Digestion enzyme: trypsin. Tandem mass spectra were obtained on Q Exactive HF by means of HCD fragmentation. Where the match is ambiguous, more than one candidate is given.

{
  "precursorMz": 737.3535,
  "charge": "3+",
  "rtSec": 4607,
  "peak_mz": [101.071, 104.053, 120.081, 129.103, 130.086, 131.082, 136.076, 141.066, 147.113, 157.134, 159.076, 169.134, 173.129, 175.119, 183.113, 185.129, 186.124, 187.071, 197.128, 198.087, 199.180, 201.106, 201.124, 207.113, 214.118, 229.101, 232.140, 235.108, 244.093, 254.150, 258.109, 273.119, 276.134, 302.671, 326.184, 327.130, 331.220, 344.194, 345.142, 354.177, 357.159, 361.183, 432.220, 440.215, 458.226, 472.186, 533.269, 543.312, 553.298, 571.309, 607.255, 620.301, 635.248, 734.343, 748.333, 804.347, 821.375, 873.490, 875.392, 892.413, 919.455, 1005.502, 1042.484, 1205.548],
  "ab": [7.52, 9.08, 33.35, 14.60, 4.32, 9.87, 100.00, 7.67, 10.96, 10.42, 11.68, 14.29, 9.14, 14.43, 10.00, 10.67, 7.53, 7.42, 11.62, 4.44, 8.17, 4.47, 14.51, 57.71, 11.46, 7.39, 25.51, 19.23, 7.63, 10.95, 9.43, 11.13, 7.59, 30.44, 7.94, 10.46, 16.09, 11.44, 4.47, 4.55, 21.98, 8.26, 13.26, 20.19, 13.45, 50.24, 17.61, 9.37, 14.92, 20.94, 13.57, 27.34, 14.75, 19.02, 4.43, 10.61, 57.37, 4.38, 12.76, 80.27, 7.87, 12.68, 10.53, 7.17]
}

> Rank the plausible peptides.
LSAEGLPMQDYIASNSTAEGR, 99%

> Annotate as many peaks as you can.
y_1 (175.119) | y_2 (232.140) | y_3 (361.183) | y_4 (432.220) | y_5 (533.269) | y_6 (620.301) | y_7 (734.343) | y_8 (821.375) | y_9 (892.413) | y_10 (1005.502) | b_2 (201.124) | b_5 (458.226) | b_6 (571.309) | b_10 (1042.484) | b_11 (1205.548) | y_8-17 (804.347) | y_9-17 (875.392) | b_2-18 (183.113) | b_3-18 (254.150) | b_5-18 (440.215) | b_6-18 (553.298) | a_2 (173.129) | a_6 (543.312) | SA-28 internal (131.082) | SA-18 internal (141.066) | IA-28 internal (157.134) | SA internal (159.076) | IA internal (185.129) | EG internal (187.071) | PM-28 internal (201.106) | PM internal (229.101) | QD internal (244.093) | AEG internal (258.109) | ASN internal (273.119) | SAEG internal (345.142) | PMQ internal (357.159) | PMQD internal (472.186) | PMQDY internal (635.248) | PMQDYI internal (748.333) | imm(Q) (101.071) | imm(M) (104.053) | imm(Y) (136.076)

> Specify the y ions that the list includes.
y1, y2, y3, y4, y5, y6, y7, y8, y9 and y10.

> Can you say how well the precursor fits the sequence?
We calculate m/z 737.3513, so the error is +3.0 ppm.

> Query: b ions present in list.
b2, b5, b6, b10 and b11.

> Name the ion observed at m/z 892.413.
Identity of m/z 892.413: y_9 - the last 9 residues (ASNSTAEGR), charge 1+.